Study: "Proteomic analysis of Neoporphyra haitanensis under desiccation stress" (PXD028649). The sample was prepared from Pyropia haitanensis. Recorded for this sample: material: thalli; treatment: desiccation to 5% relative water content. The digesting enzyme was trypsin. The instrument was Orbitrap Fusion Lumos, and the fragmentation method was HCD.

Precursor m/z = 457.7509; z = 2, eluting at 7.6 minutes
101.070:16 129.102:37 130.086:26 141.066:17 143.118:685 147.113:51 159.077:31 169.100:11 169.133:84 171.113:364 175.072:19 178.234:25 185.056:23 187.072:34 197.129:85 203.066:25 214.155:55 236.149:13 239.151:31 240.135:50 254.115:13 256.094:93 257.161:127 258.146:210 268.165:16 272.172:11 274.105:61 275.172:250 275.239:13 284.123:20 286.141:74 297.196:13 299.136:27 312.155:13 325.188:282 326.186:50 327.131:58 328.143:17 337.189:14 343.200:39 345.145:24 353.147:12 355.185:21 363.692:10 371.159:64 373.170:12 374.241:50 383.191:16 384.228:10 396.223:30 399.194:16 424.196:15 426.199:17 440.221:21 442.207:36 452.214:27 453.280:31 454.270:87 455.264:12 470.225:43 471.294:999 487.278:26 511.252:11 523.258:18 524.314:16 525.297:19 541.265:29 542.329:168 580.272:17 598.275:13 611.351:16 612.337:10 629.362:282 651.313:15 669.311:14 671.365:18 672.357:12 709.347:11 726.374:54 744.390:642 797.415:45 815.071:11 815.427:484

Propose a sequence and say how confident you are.
VADSAPVQK - 99%

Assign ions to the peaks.
y(4) 471.294, a(2) 143.118, y(7) 744.390, y(8) 815.427, b(2) 171.113, int. PVQ 325.188, y(6) 629.362, y(2) 275.172, a(3) 258.146, y(5) 542.329, y(2)-H2O 257.161, int. ADS-H2O 256.094, y(4)-NH3 454.270, int. PV 197.129, int. PV-CO 169.133, b(3) 286.141, int. DSAP 371.159, int. ADS 274.105, y(7)-H2O 726.374, y(1) 147.113, y(3) 374.241, y(8)-H2O 797.415, y(1)-H2O 129.102, int. AD 187.072, y(4)-H2O 453.280, int. SA 159.077, int. APVQ 396.223, b(6) 541.265, y(1)-NH3 130.086, int. DS 203.066, int. DS-H2O 185.056, int. DS-CO 175.072, b(6)-H2O 523.258, b(5)-H2O 426.199, int. SA-H2O 141.066, Q immonium 101.070, int. APV 268.165, y(6)-H2O 611.351, y(4)++ 236.149, b(4) 373.170, y(7)-H2O++ 363.692, y(6)-NH3 612.337

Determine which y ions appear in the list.
y1, y2, y3, y4, y5, y6, y7 and y8.

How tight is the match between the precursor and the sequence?
Calculated m/z 457.7507 implies an error of +0.4 ppm.

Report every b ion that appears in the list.
b2, b3, b4 and b6.

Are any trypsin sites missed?
No.